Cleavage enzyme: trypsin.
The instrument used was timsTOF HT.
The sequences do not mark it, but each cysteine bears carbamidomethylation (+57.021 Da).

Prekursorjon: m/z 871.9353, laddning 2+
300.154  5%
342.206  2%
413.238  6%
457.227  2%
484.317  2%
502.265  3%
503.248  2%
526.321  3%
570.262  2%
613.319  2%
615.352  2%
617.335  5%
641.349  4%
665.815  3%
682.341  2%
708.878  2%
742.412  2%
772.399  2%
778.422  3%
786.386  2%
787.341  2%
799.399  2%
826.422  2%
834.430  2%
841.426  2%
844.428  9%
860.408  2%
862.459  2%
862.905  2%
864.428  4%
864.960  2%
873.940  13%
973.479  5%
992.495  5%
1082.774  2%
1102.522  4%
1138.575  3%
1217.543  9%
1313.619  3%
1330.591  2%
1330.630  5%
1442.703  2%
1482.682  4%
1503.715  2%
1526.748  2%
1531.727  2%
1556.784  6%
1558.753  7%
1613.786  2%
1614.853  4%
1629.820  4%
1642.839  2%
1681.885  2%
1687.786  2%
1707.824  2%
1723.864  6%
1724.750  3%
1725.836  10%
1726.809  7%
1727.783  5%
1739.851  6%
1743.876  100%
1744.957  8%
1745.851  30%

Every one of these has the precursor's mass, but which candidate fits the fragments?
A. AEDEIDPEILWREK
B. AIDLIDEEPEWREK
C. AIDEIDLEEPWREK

Answer: B (AIDLIDEEPEWREK). Matching the b and y ions to the spectrum gives 0 for A, 11 for B and 4 for C.

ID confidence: high
Matched peaks: 300.154 [b3+], 413.238 [b4+], 526.321 [b5+], 641.349 [b6+], 665.815 [y10++], 826.422 [y6-H2O+], 844.428 [y6+], 973.479 [y7+], 1102.522 [y8+], 1217.543 [y9+], 1330.630 [y10+], 1558.753 [y12+]